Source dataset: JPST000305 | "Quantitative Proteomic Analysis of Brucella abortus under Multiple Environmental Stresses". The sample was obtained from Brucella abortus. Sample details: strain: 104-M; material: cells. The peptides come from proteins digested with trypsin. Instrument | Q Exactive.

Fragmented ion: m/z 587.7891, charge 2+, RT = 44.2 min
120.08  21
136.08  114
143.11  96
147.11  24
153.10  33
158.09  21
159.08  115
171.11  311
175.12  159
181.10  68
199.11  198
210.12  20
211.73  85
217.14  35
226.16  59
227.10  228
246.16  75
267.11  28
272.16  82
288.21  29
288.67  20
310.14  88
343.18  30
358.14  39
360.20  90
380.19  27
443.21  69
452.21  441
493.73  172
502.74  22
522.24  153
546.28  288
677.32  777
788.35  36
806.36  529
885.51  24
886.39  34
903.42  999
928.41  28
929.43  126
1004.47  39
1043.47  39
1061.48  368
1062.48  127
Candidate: IGTPEMWNAR, firm, 99%
Monoisotopic mass: 1173.5601 Da
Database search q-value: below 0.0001
Protein: PcaL, 3-oxoadipate enol-lactone hydrolase (pcaL, Q578D5)
Species: Brucella abortus
Precursor neutral mass: 1173.564 Da
Fragment ions: {"903.42": "y7+", "677.32": "y5+", "806.36": "y6+", "452.21": "y7++", "1061.48": "y9+", "171.11": "b2+", "546.28": "y4+", "227.10": "int(PE)", "199.11": "int(TP)", "493.73": "y8-H2O++", "175.12": "y1+", "522.24": "y9-H2O++", "929.43": "b8+", "360.20": "y3+", "272.16": "b3+", "246.16": "y2+", "443.21": "y7-H2O++", "181.10": "int(TP-H2O)", "1004.47": "y8+", "358.14": "int(PEM)", "1043.47": "y9-H2O+", "788.35": "y6-H2O+", "886.39": "y7-NH3+", "153.10": "b2-H2O+", "343.18": "y3-NH3+", "502.74": "y8++", "158.09": "y1-NH3+"}